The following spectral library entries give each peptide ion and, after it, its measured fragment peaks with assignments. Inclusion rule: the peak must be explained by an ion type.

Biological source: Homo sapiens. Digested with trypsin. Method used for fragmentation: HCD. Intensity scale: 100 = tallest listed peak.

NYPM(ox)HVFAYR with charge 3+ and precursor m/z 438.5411
[110.071, 45] immonium H
[120.081, 30] immonium F
[136.076, 100] immonium Y
[175.119, 29] y1
[250.119, 76] a2
[338.182, 26] y2
[396.713, 39] y6^2
[486.757, 29] y8-64^2
[518.753, 37] y8^2
[556.289, 44] y4
[655.357, 35] y5
[792.417, 57] y6
Estimated probability: 99%

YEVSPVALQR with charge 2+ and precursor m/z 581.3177
[136.076, 95] immonium Y
[158.092, 5] y1-17
[175.119, 50] y1
[185.092, 4] internal-SP
[187.108, 14] internal-VS
[265.118, 84] a2
[286.150, 4] y2-17
[293.113, 100] b2
[342.213, 16] y6^2
[392.183, 8] b3
[416.261, 5] y3
[487.300, 17] y4
[586.369, 11] y5
[666.395, 5] y6-17
[683.420, 93] y6
[770.452, 93] y7
[869.521, 88] y8
[998.562, 15] y9
Estimated probability: 99%

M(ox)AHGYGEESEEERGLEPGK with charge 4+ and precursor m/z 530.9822
[102.055, 92] immonium E
[110.071, 15] immonium H
[129.102, 31] y1-18
[130.086, 20] y1-17
[136.076, 25] immonium Y
[147.113, 38] y1
[187.072, 19] internal-GE
[187.107, 10] y2-17
[204.134, 22] y2
[301.187, 100] y3
[349.161, 10] b4-64
[443.243, 14] y8^2
[507.765, 30] y9^2
[512.225, 10] b5-64
[569.245, 10] b6-64
[572.286, 20] y10^2
[576.222, 12] b5
[615.801, 69] y11^2
[633.245, 26] b6
[671.318, 25] y12-18^2
[680.322, 28] y12^2
[698.284, 9] b7-64
[762.289, 27] b7
Estimated probability: 90%